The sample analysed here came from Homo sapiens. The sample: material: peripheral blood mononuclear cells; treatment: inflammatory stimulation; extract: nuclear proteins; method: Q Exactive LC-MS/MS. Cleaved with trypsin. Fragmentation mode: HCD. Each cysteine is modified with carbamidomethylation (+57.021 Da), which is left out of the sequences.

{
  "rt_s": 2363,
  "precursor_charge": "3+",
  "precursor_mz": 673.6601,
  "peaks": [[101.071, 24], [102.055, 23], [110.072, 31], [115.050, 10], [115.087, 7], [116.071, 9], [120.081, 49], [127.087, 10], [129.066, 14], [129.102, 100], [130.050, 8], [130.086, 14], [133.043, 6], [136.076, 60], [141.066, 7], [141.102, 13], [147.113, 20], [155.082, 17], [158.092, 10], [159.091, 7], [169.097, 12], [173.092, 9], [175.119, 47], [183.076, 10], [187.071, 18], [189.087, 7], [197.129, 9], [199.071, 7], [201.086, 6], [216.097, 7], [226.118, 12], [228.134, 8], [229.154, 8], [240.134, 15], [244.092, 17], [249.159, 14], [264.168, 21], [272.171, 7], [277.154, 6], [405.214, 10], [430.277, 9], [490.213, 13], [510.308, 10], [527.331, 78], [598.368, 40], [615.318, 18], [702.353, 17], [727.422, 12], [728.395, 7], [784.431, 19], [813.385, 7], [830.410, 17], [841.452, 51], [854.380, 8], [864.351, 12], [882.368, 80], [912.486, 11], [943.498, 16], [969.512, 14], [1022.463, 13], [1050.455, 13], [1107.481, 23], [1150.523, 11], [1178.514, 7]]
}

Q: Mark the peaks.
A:
y1: 175.119
y4: 430.277
y5: 527.331
y5++: 264.168
y6: 598.368
y8: 784.431
y9: 841.452
y10: 912.486
y11: 969.512
b2: 183.076
b10: 882.368
b11++: 490.213
b12: 1050.455
b13: 1107.481
b14: 1178.514
y1-NH3: 158.092
y5-NH3: 510.308
b10-H2O: 864.351
a2: 155.082
a10: 854.380
a12: 1022.463
a14: 1150.523
int GG: 115.050
int AG: 129.066
int PA-CO: 141.102
int PA: 169.097
int AE-CO: 173.092
int EG: 187.071
int AE: 201.086
int GPA: 226.118
int APA: 240.134
int EGG: 244.092
imm Q: 101.071
imm E: 102.055

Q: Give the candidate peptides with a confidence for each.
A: [Gln->pyro-Glu]-QAEGGERGGGPAGAGGEAPAALR
Probability: 99%
Alternatives: -

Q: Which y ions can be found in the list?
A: y1, y4, y5, y6, y8, y9, y10 and y11.

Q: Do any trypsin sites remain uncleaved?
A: Uncut after R7; total 1.